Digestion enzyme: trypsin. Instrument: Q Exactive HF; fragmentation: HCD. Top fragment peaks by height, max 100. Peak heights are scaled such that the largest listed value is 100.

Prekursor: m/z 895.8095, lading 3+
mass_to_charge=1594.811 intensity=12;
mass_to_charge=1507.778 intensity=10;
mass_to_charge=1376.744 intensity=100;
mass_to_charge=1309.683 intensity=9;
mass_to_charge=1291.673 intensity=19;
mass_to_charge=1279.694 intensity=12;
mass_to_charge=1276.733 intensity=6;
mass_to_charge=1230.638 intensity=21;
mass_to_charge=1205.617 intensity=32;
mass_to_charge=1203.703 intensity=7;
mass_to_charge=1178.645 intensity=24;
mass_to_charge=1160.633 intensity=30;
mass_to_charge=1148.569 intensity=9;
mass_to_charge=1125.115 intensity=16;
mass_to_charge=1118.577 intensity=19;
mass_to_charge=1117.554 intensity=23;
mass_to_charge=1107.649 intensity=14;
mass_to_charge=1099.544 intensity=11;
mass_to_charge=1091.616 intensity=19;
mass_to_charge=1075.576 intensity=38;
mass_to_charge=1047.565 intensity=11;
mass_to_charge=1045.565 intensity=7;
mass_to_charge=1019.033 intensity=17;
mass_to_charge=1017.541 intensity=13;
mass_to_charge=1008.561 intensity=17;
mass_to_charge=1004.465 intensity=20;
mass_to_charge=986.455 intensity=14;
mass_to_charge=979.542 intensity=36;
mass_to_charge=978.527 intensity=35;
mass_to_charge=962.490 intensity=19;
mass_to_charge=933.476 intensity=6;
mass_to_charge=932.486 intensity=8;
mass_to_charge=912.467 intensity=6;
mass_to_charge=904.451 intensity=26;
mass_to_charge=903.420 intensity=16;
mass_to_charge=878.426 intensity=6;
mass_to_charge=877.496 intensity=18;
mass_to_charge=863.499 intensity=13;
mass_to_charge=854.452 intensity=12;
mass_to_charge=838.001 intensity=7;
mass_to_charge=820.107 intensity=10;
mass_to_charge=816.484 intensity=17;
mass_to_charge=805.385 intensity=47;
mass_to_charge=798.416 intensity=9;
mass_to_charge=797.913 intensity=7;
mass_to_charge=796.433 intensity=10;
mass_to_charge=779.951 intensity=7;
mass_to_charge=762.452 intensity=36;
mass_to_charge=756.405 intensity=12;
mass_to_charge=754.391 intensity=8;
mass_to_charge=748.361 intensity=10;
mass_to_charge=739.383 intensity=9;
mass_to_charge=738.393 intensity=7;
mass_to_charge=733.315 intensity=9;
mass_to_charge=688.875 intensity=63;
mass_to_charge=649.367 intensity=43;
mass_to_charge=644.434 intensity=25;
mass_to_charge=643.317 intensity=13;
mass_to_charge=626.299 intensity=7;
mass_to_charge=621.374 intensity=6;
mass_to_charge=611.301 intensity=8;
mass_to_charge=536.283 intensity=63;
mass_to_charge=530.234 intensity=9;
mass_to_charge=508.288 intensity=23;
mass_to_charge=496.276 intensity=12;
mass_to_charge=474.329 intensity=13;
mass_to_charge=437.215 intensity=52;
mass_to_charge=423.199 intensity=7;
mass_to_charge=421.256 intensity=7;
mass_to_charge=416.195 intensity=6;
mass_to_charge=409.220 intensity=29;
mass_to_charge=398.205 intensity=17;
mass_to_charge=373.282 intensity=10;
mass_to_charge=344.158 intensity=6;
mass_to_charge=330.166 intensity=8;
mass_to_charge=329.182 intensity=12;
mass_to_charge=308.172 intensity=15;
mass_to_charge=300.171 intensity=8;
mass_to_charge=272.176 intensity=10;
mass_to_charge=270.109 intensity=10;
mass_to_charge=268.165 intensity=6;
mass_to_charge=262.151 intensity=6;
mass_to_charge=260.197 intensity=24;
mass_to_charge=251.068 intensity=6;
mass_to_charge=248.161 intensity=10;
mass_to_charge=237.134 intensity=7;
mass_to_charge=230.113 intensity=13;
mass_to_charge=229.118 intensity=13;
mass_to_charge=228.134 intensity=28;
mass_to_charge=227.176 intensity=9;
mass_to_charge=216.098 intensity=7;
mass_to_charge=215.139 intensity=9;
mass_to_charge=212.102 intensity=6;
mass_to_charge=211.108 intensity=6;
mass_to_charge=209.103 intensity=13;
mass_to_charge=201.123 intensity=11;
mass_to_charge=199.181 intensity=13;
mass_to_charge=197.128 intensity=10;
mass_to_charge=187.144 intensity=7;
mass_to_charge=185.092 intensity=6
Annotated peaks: 187.144 is y3++, 197.128 is int IT-H2O, 199.181 is int LI-CO, 201.123 is a2+, 209.103 is int AH, 211.108 is b2-H2O+, 215.139 is int IT, 227.176 is int LI, 229.118 is b2+, 237.134 is int HV, 260.197 is y2+, 270.109 is int PGD, 308.172 is int AHV, 330.166 is int ITD, 373.282 is y3+, 398.205 is int PGDK, 409.220 is a4+, 421.256 is int AHVL, 423.199 is int DAHV, 437.215 is b4+, 474.329 is y4+, 508.288 is a5+, 536.283 is b5+, 621.374 is a6+, 644.434 is y6+, 649.367 is b6+, 688.875 is y13++, 754.391 is y14++, 762.452 is b7+, 797.913 is y15++, 798.416 is y15++ isotope, 816.484 is y8+, 854.452 is y16++, 863.499 is b8+, 962.490 is y18++, 978.527 is b9+, 979.542 is y9+, 1019.033 is y19++, 1075.576 is y20++, 1091.616 is b10+, 1107.649 is y10+, 1125.115 is y21++, 1148.569 is b22-NH3++, 1160.633 is b11-H2O+, 1178.645 is b11+, 1279.694 is y12+, 1291.673 is b12-H2O+, 1309.683 is b12+, 1376.744 is y13+, 1507.778 is y14+, 1594.811 is y15+
Possible identities:
1. LDAHVLITDLSMPGDKYGDGITLIK [99%]
Mods: none
Error: -1.1 ppm
Explained intensity: 64%
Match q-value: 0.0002
Stretches of unproven order: L1-D2, A3-H4, G14-D15, G18-D19, G20-I21, I24-K25